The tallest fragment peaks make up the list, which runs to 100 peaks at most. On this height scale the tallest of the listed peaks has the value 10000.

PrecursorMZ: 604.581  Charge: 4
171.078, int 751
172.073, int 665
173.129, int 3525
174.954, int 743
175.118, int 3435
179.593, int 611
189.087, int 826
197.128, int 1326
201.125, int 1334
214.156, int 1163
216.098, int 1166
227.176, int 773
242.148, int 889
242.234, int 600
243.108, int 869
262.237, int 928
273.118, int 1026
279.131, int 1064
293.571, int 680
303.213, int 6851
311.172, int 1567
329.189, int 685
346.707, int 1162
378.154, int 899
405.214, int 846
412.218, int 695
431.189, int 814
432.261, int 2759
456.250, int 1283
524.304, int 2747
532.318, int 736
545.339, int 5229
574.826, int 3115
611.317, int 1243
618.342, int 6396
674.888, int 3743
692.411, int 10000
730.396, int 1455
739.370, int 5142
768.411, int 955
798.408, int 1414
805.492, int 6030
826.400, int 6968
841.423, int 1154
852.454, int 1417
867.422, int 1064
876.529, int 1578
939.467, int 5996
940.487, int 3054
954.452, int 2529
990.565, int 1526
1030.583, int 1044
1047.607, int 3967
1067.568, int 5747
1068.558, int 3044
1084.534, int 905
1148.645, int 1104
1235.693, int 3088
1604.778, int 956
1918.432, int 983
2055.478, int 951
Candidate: LSQPRDEIQISTGNALFIEKR
Conf.: 0.99
Competing matches: none in contention
Elemental formula: C105H175N31O34; Calculated monoisotopic mass: 2414.2918 Da; Matched intensity: 72%; Measured neutral mass: 2414.295 Da; Residues whose order the peaks leave open: L1-S2, Q3-E7, I8-Q9
Annotated peaks: 175.118 is y1; 303.213 is y2; 432.261 is y3; 545.339 is y4; 692.411 is y5; 346.707 is y5++; 805.492 is y6; 876.529 is y7; 990.565 is y8; 1047.607 is y9; 524.304 is y9++; 1148.645 is y10; 574.826 is y10++; 1235.693 is y11; 618.342 is y11++; 674.888 is y12++; 201.125 is b2; 826.400 is b7; 1067.568 is b9; 1030.583 is y9-NH3; 730.396 is y13-NH3++; 311.172 is b3-H2O; 173.129 is a2; 798.408 is a7; 171.078 is internal ST-H2O; 172.073 is internal GN; 189.087 is internal ST; 216.098 is internal SQ; 243.108 is internal GNA; 273.118 is internal TGN; 611.317 is internal PRDEI; 739.370 is internal PRDEIQ

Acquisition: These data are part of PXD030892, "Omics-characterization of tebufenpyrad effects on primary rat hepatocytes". The biological material was derived from Rattus norvegicus. Sample details: treatment: vehicle (DMSO); dose: 0 µM (1% DMSO); time: 24 h. Digestion: trypsin. Note that the instrument was Q Exactive.